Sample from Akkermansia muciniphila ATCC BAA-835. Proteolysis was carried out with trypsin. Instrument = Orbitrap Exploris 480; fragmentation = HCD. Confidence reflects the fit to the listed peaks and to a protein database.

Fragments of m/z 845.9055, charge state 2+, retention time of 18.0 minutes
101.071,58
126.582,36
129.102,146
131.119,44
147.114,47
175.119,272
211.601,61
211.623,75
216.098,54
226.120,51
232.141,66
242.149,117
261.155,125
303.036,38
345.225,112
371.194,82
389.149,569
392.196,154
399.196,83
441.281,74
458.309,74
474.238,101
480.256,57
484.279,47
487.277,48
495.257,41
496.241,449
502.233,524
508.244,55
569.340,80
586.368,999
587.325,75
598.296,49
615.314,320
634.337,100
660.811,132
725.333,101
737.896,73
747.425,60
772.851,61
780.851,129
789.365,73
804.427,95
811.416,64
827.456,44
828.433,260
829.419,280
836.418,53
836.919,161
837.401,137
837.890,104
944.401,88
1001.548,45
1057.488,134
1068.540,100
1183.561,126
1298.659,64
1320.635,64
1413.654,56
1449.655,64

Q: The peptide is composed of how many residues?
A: 14 residues.

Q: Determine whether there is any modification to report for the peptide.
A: The answer is no.

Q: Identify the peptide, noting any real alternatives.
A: IQEHDCAFINKMNK (confidence 0.99)

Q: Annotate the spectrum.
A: 101.071 is imm Q, 129.102 is y1-H2O, 147.114 is y1, 242.149 is b2, 261.155 is y2, 371.194 is b3, 392.196 is y3, 480.256 is a4, 508.244 is b4, 634.337 is y5, 660.811 is y11²⁺, 725.333 is y12²⁺, 747.425 is y6, 772.851 is b13²⁺, 780.851 is y13-NH3²⁺, 789.365 is y13²⁺, 837.401 is p-NH3²⁺, 944.401 is b8, 1057.488 is b9, 1068.540 is y9, 1183.561 is y10, 1320.635 is y11, 1413.654 is b12-NH3, 1449.655 is y12